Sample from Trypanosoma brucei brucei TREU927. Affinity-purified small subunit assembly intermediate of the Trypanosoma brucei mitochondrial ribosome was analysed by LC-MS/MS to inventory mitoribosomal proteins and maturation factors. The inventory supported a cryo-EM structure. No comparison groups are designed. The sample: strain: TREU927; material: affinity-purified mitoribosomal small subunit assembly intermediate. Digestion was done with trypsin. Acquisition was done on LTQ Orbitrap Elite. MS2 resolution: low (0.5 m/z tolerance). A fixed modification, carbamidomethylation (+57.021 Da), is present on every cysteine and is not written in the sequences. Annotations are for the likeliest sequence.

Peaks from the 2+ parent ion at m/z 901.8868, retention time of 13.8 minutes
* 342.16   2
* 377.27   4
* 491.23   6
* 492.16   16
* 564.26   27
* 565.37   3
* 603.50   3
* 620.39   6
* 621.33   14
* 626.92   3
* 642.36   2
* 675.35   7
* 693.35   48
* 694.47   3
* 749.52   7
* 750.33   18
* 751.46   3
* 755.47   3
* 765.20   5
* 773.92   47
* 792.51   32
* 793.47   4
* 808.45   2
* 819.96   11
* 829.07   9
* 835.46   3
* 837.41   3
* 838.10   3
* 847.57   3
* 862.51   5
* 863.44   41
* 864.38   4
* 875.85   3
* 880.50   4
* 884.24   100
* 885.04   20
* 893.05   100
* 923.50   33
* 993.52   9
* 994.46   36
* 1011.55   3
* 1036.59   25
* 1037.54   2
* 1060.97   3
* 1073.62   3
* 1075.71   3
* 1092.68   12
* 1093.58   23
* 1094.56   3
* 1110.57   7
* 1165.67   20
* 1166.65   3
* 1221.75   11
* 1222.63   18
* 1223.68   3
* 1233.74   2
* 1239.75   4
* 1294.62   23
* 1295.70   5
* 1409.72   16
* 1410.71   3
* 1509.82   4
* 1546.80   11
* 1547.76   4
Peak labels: 564.26 (y4), 693.35 (y5), 792.51 (y6), 923.50 (y7), 1036.59 (y8), 1165.67 (y9), 1294.62 (y10), 1409.72 (y11), 1546.80 (y12), 773.92 (y12²⁺), 838.10 (y13²⁺), 880.50 (b7), 1011.55 (b8), 1110.57 (b9), 1239.75 (b10), 675.35 (y5-H2O), 377.27 (b3-NH3), 491.23 (b4-H2O), 492.16 (b4-NH3), 620.39 (b5-H2O), 621.33 (b5-NH3), 749.52 (b6-H2O), 750.33 (b6-NH3), 862.51 (b7-H2O), 863.44 (b7-NH3), 993.52 (b8-H2O), 994.46 (b8-NH3), 1092.68 (b9-H2O), 1093.58 (b9-NH3), 1221.75 (b10-H2O), 1222.63 (b10-NH3), 1509.82 (b12-H2O), 819.96 (b13-H2O²⁺), 829.07 (b13²⁺ or y13-H2O²⁺), 893.05 (prec-H2O²⁺), 565.37 (y4 M+1), 694.47 (y5 M+1), 751.46 (b6-NH3 M+1), 793.47 (y6 M+1), 864.38 (b7-NH3 M+1), 1037.54 (y8 M+1), 1094.56 (b9-NH3 M+1), 1166.65 (y9 M+1), 1223.68 (b10-NH3 M+1), 1295.70 (y10 M+1), 1410.71 (y11 M+1), 1547.76 (y12 M+1)
Top hit: QQHDEELMVECQEK
Confidence: 0.99
Theoretical neutral mass: 1801.7611 Da
Cleavages seen: 10 of 13
From protein: DUF4460 domain-containing protein (Tb09.160.1280, Q38FQ8)
Residues: 513-526
Organism: Trypanosoma brucei
Residues the ladder does not order: C11-K14